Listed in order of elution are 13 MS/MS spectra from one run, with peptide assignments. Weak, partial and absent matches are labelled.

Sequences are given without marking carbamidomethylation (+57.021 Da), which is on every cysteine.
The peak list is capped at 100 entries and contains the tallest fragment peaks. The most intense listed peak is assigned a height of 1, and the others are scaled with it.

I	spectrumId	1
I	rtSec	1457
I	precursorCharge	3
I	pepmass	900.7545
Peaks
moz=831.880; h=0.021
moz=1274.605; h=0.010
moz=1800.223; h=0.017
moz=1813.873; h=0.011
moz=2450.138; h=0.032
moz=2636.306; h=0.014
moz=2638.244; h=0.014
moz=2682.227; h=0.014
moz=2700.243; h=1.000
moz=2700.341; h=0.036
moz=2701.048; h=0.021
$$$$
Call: SYHETGEIHKEDVHPYQIEGM(+15.99)GK
P(correct): 0.60
Next best: other (0.40)
Interpreted peaks: b14++ 831.880, y11 1274.605, y21 2450.138, prec 2700.243

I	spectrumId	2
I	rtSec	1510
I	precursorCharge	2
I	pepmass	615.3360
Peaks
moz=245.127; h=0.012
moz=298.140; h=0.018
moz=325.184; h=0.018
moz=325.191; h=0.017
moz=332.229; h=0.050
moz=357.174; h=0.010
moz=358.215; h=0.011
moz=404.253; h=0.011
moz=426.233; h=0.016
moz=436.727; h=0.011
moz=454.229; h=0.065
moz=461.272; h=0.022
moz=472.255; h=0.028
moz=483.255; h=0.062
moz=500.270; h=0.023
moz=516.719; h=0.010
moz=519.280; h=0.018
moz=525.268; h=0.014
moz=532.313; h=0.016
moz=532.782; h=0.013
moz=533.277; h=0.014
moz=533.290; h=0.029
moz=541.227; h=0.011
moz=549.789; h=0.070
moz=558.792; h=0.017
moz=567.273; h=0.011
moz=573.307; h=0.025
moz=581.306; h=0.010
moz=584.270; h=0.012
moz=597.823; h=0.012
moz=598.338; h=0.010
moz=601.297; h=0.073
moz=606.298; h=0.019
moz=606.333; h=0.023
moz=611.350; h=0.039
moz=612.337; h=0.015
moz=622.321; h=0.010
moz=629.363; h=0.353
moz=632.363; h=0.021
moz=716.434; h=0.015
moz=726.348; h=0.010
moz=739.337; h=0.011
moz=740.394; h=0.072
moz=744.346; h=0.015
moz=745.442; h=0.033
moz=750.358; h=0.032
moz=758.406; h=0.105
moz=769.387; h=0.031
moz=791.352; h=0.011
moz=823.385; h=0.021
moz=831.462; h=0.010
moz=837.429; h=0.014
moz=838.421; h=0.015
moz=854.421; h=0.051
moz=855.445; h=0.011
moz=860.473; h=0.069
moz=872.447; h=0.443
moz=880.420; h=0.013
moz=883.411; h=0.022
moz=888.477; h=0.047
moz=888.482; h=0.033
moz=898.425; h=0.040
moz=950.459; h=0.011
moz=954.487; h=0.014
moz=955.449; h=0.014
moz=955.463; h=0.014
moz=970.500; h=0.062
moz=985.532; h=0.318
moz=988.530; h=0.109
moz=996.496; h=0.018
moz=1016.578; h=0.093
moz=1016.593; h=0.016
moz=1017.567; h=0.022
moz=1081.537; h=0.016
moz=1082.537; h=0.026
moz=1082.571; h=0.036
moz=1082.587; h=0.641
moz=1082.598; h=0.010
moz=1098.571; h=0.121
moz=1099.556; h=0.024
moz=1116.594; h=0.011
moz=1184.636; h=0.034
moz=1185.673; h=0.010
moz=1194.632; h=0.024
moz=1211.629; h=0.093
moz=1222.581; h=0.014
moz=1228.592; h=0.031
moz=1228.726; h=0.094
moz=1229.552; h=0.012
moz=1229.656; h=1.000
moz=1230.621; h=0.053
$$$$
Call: FPINEPAEGKK
P(correct): 0.99
PTMs: none
Taxon: Chryseobacterium nematophagum
Interpreted peaks: b2 245.127, internal EPA 298.140, y3 332.229, b3 358.215, y8++ 436.727, internal PINE 454.229, y4 461.272, b4 472.255, internal PAEGK 483.255, y5 532.313, b10-H2O++ 533.277, a5 573.307, b5-NH3 584.270, b5 601.297, y6-H2O 611.350, y6-NH3 612.337, internal PINEPA 622.321, y6 629.363, y7-H2O 740.394, y7 758.406, b7 769.387, y8 872.447, b8-H2O 880.420, b8 898.425, b9 955.449, y9 985.532, y10 1082.587, prec 1229.656

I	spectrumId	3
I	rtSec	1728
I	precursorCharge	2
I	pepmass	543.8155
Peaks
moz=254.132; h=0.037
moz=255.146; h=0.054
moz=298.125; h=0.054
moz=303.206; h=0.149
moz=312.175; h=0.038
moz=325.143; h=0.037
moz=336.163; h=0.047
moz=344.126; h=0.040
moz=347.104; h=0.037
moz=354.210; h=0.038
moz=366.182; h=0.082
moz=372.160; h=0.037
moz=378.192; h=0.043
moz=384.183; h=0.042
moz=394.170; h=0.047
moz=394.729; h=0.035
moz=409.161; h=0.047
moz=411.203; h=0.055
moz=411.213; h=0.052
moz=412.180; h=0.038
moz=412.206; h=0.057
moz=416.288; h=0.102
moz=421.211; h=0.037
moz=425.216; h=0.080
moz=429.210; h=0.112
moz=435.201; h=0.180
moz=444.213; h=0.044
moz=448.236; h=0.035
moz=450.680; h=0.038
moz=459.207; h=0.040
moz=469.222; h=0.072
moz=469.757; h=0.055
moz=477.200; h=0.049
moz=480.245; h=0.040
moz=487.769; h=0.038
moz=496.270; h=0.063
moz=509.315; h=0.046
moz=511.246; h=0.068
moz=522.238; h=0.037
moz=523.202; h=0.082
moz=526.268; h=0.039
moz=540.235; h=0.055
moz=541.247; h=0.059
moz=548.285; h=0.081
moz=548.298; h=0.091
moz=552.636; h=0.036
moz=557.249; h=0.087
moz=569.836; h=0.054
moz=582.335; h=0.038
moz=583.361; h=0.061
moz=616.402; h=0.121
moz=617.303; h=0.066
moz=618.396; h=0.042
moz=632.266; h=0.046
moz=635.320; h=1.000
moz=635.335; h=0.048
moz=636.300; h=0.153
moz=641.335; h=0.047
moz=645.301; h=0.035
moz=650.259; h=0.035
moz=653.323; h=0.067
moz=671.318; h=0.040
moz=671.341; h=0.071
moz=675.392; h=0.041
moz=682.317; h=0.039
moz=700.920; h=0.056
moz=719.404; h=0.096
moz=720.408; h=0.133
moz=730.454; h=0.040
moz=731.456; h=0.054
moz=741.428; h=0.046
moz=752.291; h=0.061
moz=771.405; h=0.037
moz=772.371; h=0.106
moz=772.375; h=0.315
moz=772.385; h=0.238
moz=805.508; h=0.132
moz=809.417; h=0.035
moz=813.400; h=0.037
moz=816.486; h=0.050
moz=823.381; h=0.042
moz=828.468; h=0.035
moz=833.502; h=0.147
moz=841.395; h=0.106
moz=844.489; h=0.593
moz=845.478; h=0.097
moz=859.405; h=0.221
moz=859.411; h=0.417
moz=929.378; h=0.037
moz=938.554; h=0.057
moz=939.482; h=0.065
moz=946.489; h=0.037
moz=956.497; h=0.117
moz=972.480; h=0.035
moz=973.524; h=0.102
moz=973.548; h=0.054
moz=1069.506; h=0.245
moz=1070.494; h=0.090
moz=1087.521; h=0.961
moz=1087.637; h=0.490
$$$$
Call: LENNSIIVGK
P(correct): 0.90
PTMs: none
Interpreted peaks: y3 303.206, y4 416.288, b5-H2O 540.235, y6 616.402, b6-H2O 653.323, b6 671.341, y7 730.454, y8 844.489, y9-NH3 956.497, y9 973.524

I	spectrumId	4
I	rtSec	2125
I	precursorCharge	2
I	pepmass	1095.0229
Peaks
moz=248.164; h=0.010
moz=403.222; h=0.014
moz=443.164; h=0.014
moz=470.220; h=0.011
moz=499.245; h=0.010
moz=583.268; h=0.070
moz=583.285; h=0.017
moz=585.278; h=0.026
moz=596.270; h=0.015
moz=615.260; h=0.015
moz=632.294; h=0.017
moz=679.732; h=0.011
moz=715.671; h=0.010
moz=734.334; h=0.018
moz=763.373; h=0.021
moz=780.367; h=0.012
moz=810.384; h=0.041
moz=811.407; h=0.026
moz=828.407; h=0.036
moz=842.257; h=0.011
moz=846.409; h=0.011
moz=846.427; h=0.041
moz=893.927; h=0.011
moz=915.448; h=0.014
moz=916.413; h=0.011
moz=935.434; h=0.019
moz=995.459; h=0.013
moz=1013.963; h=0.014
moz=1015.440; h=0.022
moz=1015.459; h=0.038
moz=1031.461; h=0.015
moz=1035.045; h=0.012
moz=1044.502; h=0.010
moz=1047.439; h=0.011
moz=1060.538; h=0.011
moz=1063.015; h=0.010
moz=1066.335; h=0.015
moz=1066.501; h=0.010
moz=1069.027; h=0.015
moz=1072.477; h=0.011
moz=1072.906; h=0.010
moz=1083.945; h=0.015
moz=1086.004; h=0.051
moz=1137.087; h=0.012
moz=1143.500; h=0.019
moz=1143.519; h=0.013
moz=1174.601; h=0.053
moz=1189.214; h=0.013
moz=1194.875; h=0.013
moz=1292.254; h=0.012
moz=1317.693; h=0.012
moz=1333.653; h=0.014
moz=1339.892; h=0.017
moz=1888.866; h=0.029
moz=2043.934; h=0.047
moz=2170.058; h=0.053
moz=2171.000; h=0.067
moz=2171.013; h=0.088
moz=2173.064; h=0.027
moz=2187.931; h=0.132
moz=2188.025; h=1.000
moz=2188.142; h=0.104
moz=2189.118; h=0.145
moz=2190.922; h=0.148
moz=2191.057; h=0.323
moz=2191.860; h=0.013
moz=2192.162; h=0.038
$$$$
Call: TTVTDNTLSLQGM(+15.99)EVSM(+15.99)TTK
P(correct): 0.90
PTMs: oxidation on M13 and oxidation on M17
Interpreted peaks: y2 248.164, b4 403.222, y5 583.268, b6-NH3 615.260, b6 632.294, y7 811.407, b8-H2O 828.407, b8 846.427, y16++ 893.927, b9-H2O 915.448, b9-NH3 916.413, y17-H2O++ 935.434, y9 1015.440, y19++ 1044.502, prec-H2O++ 1086.004, y10 1143.500, b11 1174.601

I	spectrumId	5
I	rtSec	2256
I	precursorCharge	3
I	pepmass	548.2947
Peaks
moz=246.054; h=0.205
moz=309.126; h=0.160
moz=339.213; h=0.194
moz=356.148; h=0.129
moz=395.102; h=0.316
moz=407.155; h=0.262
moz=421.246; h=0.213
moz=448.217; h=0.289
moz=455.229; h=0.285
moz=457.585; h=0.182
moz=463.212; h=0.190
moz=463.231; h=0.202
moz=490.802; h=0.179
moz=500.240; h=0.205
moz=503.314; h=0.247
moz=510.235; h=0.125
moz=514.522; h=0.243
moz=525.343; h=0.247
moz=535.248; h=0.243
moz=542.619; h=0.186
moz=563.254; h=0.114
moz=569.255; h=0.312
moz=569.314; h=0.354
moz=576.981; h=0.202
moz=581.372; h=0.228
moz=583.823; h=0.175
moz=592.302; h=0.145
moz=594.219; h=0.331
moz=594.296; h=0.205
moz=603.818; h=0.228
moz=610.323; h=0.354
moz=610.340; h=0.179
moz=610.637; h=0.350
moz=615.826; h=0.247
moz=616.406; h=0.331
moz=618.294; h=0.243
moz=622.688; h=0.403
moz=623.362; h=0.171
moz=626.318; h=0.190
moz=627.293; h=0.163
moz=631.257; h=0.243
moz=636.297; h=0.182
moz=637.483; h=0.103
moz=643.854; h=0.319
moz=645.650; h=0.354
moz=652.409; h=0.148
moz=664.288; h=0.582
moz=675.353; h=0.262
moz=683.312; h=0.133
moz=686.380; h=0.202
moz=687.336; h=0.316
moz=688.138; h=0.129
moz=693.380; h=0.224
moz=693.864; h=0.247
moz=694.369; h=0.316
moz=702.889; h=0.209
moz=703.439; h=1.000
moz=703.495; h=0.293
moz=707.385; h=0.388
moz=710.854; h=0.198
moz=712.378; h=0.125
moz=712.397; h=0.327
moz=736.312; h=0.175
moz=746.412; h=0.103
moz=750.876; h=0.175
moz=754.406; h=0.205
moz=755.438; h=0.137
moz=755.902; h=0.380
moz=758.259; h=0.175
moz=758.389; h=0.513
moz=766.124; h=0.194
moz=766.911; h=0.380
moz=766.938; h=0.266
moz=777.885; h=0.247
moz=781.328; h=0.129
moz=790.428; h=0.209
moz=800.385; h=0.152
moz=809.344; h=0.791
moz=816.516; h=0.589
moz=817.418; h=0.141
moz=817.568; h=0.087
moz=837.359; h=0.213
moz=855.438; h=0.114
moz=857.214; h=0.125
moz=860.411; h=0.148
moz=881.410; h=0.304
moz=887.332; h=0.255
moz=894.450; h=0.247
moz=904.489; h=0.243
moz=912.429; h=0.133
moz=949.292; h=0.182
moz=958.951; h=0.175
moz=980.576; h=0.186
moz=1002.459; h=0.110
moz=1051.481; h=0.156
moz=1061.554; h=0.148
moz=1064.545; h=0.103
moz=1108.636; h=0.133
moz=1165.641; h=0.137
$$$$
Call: EKGYGEYISLLDKK
P(correct): 0.99
PTMs: none
Taxon: Chryseobacterium nematophagum
Interpreted peaks: y4 503.314, b5 535.248, prec-NH3+++ 542.619, y5 616.406, a6 636.297, b6 664.288, y12++ 693.380, y6 703.439, b7-H2O 809.344, y7 816.516, y9 1108.636, y10 1165.641

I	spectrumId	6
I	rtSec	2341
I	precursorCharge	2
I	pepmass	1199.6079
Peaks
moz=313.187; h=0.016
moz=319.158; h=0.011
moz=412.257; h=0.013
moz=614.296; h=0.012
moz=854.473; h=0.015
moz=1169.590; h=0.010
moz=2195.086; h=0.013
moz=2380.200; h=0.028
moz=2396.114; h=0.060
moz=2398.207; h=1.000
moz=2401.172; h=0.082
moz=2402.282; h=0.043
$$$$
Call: LAQVLTNNPDTNINIYGHTDGK
P(correct): 0.90
PTMs: none
Taxon: Chryseobacterium nematophagum
Interpreted peaks: b3 313.187, y3 319.158, b4 412.257, y6 614.296, b8 854.473, b20 2195.086, prec 2398.207

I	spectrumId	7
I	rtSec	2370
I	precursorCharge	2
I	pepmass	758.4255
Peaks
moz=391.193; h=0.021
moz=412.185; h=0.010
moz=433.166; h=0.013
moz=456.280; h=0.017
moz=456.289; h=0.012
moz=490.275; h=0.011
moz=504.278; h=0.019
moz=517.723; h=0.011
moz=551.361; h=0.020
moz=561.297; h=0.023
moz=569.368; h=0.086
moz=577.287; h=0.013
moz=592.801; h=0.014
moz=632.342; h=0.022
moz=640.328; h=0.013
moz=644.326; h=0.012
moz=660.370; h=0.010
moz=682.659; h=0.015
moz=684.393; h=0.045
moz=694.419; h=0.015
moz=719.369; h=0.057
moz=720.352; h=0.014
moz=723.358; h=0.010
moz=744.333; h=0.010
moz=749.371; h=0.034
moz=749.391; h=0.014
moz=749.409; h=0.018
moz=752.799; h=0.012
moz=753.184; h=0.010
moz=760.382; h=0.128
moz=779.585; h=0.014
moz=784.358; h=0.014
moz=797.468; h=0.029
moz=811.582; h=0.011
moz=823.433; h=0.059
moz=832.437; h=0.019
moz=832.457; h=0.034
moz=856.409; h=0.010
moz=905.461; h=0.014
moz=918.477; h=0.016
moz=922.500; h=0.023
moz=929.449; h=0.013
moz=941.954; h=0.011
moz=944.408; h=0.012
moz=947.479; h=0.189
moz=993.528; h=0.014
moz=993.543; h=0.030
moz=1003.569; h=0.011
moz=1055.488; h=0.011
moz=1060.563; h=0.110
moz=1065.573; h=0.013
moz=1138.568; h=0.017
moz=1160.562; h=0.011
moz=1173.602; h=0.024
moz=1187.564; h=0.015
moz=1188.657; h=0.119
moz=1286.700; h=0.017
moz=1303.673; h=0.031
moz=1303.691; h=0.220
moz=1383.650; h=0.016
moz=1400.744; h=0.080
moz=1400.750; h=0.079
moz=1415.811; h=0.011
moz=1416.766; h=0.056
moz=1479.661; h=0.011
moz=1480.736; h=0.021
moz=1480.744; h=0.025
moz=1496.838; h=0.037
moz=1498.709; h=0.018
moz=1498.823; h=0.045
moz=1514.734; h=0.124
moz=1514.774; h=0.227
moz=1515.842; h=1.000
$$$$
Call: VLDKIDLSQIESR
P(correct): 0.99
PTMs: none
Taxon: Chryseobacterium nematophagum
Interpreted peaks: y3 391.193, b4 456.280, y4 504.278, b5-H2O 551.361, b5 569.368, y5 632.342, b6 684.393, y6 719.369, prec-H2O++ 749.409, b7 797.468, y7 832.457, y8 947.479, y9 1060.563, y10 1188.657, y11 1303.691, y12 1416.766, prec 1515.842

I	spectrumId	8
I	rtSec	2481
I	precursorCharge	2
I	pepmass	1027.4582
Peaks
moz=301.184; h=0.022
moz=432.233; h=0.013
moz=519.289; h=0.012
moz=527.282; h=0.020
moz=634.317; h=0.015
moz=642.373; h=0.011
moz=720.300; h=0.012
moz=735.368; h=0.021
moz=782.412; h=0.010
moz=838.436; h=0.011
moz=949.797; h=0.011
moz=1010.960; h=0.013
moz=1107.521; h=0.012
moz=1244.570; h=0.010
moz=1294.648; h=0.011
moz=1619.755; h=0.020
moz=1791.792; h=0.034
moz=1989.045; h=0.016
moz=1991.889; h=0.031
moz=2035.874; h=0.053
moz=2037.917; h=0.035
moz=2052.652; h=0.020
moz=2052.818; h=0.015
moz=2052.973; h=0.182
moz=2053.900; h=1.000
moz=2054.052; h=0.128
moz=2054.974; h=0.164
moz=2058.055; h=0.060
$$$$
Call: FDGDGNLNNWWTDTDRK
P(correct): 0.90
PTMs: none
Interpreted peaks: y4 519.289, y5 634.317, y6 735.368, y8 1107.521, y13 1619.755, y15 1791.792, prec 2053.900

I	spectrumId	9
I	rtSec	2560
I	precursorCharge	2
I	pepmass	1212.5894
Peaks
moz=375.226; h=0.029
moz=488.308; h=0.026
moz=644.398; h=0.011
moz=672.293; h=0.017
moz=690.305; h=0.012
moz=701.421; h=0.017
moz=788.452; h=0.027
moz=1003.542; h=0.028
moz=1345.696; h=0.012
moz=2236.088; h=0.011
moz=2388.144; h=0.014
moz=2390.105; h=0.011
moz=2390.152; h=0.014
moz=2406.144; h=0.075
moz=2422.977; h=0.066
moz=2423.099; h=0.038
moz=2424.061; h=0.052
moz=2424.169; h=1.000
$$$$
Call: TSNQSTANQFNDLSQSGGVIDLK
P(correct): 0.90
PTMs: none
Taxon: Chryseobacterium nematophagum
Interpreted peaks: y3 375.226, y4 488.308, y6 644.398, b7-H2O 672.293, b7 690.305, y7 701.421, y8 788.452, y10 1003.542, y13 1345.696, y21 2236.088, prec 2424.169

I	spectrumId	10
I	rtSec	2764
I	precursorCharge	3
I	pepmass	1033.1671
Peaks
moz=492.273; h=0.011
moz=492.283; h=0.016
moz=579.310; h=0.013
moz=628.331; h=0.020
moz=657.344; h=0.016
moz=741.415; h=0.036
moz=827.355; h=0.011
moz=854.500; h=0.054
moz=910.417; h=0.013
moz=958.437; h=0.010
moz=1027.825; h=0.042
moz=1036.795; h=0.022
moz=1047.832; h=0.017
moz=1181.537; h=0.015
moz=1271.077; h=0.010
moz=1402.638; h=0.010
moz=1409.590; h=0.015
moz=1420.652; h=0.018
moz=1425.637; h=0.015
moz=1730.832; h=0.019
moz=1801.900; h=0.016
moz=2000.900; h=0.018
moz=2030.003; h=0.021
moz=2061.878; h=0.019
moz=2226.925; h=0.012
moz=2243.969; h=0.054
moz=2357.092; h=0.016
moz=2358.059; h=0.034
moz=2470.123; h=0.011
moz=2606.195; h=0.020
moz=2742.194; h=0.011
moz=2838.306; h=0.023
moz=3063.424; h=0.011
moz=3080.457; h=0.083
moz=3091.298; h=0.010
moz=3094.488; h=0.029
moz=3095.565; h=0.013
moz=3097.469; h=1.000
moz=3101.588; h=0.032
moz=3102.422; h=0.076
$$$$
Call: AEKDLALINESFINDQNNGTDDTSPTFK
P(correct): 0.90
PTMs: none
Taxon: Chryseobacterium nematophagum
Interpreted peaks: y4 492.283, y5 579.310, b6 628.331, b12-H2O++ 657.344, b7 741.415, y15++ 827.355, b8 854.500, y8 910.417, y23++ 1271.077, b26++ 1402.638, b16 1801.900, y18 2000.900, b18 2030.003, y20-NH3 2226.925, y20 2243.969, y22 2470.123, b24 2606.195, prec 3097.469

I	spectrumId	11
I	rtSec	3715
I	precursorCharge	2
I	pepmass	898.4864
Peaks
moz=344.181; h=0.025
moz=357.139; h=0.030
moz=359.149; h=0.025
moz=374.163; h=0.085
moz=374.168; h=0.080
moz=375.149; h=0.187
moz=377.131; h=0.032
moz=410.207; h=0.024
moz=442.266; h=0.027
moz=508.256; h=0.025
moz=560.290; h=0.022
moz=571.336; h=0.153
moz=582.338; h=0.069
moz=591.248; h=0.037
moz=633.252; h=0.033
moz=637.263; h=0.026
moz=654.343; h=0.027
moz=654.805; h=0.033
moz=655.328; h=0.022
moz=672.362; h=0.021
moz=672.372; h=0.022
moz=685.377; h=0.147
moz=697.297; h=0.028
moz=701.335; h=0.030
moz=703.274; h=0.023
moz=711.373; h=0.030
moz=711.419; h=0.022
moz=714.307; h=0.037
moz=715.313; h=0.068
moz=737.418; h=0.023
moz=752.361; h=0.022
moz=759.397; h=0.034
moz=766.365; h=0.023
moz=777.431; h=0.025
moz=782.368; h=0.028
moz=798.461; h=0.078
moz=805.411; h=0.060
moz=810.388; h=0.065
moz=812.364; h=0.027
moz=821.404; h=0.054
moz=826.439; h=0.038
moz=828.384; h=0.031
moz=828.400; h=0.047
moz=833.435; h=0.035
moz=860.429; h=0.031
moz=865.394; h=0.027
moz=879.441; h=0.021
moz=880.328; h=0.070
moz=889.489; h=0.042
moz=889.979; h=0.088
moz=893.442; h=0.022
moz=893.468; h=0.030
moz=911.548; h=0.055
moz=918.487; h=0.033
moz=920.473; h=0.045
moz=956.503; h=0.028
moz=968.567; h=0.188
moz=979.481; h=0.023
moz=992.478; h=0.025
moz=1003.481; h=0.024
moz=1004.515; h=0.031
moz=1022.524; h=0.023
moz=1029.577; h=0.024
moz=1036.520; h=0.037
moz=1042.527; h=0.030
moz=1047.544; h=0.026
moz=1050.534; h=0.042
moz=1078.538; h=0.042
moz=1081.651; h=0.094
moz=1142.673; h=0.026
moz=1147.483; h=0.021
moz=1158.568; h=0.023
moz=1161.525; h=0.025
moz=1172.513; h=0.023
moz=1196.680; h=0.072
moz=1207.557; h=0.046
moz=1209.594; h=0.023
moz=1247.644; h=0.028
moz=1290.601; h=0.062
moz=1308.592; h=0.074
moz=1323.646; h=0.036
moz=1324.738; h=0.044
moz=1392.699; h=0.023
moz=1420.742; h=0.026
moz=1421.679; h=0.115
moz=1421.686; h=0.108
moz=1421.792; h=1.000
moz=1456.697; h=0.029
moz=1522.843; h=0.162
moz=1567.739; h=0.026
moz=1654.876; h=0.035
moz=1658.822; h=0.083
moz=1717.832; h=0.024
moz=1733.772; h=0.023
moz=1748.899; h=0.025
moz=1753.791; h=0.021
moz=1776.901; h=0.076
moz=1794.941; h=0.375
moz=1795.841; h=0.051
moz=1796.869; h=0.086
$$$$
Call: AAMTPQDLGLLNPWLR
P(correct): 0.99
PTMs: none
Taxon: Chryseobacterium nematophagum
Interpreted peaks: y4 571.336, y5 685.377, b7-H2O 697.297, b7 715.313, y6 798.461, b8-H2O 810.388, b8 828.400, prec-NH3++ 889.979, y7 911.548, y8 968.567, y9 1081.651, y10 1196.680, y11 1324.738, y12 1421.792, y13 1522.843

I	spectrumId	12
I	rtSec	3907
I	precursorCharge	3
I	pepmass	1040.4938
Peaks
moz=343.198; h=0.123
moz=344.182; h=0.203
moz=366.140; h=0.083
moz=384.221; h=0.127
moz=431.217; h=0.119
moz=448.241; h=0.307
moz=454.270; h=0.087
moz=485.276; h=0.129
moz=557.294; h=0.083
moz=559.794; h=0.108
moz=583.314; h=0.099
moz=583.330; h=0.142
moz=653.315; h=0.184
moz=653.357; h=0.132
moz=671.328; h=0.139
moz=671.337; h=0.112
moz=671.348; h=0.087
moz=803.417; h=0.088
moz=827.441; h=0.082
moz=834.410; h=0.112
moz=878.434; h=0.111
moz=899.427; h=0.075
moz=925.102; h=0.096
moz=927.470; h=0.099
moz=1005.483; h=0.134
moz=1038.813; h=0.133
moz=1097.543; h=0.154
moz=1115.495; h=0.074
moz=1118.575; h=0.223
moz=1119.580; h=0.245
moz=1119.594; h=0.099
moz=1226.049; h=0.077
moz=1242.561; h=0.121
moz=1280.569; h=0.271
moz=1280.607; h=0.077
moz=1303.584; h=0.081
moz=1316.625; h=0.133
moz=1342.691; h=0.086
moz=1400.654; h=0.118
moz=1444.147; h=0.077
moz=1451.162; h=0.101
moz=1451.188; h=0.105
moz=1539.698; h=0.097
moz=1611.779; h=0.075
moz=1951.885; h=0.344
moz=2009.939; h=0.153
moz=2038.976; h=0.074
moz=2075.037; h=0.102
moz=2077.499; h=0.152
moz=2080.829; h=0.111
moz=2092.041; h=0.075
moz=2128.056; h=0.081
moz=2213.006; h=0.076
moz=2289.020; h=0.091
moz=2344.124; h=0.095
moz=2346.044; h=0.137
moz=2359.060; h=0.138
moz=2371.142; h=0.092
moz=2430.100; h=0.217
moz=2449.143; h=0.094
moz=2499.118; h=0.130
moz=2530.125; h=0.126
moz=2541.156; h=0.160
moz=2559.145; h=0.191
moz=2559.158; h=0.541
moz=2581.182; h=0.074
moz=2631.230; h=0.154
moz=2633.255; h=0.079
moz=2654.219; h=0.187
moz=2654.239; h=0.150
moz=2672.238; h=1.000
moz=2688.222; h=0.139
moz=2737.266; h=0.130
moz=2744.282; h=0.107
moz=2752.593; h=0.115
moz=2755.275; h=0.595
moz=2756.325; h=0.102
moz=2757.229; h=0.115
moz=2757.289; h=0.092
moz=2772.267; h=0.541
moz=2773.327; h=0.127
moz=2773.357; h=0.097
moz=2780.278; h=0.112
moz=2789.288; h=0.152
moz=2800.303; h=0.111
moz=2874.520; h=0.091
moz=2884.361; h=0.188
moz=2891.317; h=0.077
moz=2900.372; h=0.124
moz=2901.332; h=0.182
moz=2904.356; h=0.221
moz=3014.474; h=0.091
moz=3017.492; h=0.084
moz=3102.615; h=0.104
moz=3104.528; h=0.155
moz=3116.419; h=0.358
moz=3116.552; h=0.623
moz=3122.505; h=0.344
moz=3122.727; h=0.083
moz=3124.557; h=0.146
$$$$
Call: NVGITDAPMTDYNFWNIYKDAEITQLS
P(correct): 0.99
PTMs: none
Interpreted peaks: internal ITQ 343.198, internal EIT 344.182, b4 384.221, y4-NH3 431.217, y4 448.241, b5 485.276, b7-H2O 653.315, b7 671.337, b9 899.427, b11 1115.495, b25++ 1451.162, b14 1539.698, b20 2359.060, b21 2430.100, y20 2449.143, b22-H2O 2541.156, b22 2559.145, b23-H2O 2654.219, b23 2672.238, b24-H2O 2755.275, b24 2773.327, b25-NH3 2884.361, b25 2901.332, b26 3014.474

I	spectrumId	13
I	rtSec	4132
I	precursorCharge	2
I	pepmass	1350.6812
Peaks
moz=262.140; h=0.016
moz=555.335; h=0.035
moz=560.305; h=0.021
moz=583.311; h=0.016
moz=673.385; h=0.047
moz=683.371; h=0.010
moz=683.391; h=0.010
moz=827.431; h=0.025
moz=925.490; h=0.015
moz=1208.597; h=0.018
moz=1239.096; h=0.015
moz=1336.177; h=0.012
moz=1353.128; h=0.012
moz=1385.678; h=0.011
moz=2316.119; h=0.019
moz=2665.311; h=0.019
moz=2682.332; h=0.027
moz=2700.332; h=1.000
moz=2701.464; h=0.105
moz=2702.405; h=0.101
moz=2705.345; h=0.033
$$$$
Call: WVVAVGACASSGGIFDTYSVLQGIDK
P(correct): 0.90
PTMs: only the fixed ones
Taxon: Chryseobacterium nematophagum
Interpreted peaks: y2 262.140, b5 555.335, y5 560.305, y6 673.385, b7 683.391, y12 1385.678, y23 2316.119, prec 2700.332

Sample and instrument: Taxonomy: Chryseobacterium nematophagum. The study asks how Rhs toxin complexes (RtnA, RtnB, RtnC) of Chryseobacterium nematophagum are secreted and whether secretion depends on the type IX secretion system. Culture supernatant proteins (secretomes) from wild type and a T9SS mutant were compared by label-free proteomics, three replicates each. Sample conditions: material: culture supernatant (secreted proteins); time: overnight culture; extract: TCA precipitation. Digestion protease: trypsin. Spectra were acquired on timsTOF HT.